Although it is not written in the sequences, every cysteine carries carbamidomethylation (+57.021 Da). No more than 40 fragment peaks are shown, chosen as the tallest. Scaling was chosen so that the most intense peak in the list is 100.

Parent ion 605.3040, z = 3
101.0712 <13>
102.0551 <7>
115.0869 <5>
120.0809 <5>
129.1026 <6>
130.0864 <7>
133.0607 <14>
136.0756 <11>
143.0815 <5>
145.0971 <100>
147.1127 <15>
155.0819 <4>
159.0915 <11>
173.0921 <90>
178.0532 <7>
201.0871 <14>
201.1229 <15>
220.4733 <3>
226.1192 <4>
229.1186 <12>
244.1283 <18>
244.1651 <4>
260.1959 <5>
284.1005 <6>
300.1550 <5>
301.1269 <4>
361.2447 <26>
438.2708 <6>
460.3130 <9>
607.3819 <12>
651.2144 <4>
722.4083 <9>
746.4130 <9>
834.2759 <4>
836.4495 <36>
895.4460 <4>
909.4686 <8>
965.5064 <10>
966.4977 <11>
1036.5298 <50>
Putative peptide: VEADLVEYGTVEQHPK (90%)
Theoretical neutral mass: 1812.8894 Da | Precursor mass error: +0.4 ppm | Explained intensity: 16% | Backbone bonds with an ion: 4 of 15 | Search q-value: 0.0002 | Observed mass: 1812.890 Da
Assigned peaks:
101.0712 <13> = imm(Q)
102.0551 <7> = imm(E)
115.0869 <5> = none
120.0809 <5> = none
129.1026 <6> = y1-H2O
130.0864 <7> = y1-NH3
133.0607 <14> = none
136.0756 <11> = imm(Y)
143.0815 <5> = none
145.0971 <100> = none
147.1127 <15> = y1
155.0819 <4> = none
159.0915 <11> = none
173.0921 <90> = none
178.0532 <7> = none
201.0871 <14> = none
201.1229 <15> = a2
220.4733 <3> = none
226.1192 <4> = none
229.1186 <12> = b2
244.1283 <18> = none
244.1651 <4> = y2
260.1959 <5> = none
284.1005 <6> = none
300.1550 <5> = b3
301.1269 <4> = none
361.2447 <26> = none
438.2708 <6> = none
460.3130 <9> = none
607.3819 <12> = none
651.2144 <4> = none
722.4083 <9> = none
746.4130 <9> = none
834.2759 <4> = none
836.4495 <36> = none
895.4460 <4> = none
909.4686 <8> = none
965.5064 <10> = none
966.4977 <11> = none
1036.5298 <50> = none

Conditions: enzyme=trypsin. Note that the instrument was Orbitrap Fusion. Multiply charged fragments may be listed at their singly charged m/z, since the data were charge-deconvoluted.